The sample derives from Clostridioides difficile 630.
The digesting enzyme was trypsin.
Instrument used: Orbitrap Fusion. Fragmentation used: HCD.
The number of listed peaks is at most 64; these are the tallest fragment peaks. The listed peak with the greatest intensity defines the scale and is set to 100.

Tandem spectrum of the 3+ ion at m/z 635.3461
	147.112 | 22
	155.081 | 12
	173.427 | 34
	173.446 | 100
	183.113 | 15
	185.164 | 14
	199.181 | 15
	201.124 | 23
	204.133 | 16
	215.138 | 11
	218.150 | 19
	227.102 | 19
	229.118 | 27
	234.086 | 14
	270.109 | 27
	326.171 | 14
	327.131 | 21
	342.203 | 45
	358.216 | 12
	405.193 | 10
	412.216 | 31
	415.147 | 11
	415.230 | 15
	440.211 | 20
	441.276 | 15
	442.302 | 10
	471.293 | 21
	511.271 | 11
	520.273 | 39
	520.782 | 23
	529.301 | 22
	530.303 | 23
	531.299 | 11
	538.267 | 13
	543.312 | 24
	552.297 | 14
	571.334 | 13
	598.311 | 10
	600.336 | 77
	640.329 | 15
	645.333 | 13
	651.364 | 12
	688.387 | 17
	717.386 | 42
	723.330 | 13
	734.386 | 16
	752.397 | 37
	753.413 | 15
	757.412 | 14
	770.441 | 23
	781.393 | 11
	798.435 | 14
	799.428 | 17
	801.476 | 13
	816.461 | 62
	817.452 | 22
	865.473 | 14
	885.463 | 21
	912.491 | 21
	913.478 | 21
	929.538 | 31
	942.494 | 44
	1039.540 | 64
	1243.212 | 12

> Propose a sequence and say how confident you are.
M[Oxidation]YKVTLIPGDGIGPEVAK
Reliability: very strong

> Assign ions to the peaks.
y_1 (147.112); y_2 (218.150); y_5 (543.312); y_6 (600.336); y_8 (770.441); y_9 (885.463); y_10 (942.494); y_11 (1039.540); y_11²⁺ (520.273); b_4 (538.267); b_6 (752.397); b_7 (865.473); y_2-NH3 (201.124); y_8-NH3 (753.413); y_11-H2O²⁺ (511.271); b_6-H2O (734.386); internal PGD (270.109); internal PEV (326.171); internal PGDG (327.131); internal PGDGI (440.211); internal KVTL (442.302)

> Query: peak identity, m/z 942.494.
m/z 942.494 is y_10: the last 10 residues (GDGIGPEVAK), charge 1+.

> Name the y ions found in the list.
y1, y2, y5, y6, y8, y9, y10 and y11.

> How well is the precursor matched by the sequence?
+2.1 ppm, based on a calculated m/z of 635.3448.

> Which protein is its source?
Isocitrate dehydrogenase NAD-dependent (icd, Q18A33), residues 1 to 18.